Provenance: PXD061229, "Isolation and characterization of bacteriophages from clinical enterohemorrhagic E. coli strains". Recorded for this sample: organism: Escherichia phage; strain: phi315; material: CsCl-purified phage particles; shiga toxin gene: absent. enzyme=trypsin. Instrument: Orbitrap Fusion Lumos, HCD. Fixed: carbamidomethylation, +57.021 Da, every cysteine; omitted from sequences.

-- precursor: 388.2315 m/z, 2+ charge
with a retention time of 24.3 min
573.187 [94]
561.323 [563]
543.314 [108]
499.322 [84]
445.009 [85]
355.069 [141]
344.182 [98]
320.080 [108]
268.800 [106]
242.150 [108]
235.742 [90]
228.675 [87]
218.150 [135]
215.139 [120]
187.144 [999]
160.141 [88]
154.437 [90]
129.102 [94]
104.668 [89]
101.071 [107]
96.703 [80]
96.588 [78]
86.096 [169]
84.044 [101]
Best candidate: TIETLAK, leaning, 75%
Annotated peaks:
ion	m/z
Imm-E-H2O	84.044
Imm-L/I	86.096
y1-H2O	129.102
a2	187.144
b2	215.139
y2	218.150
b3	344.182
y5-H2O	543.314
y5	561.323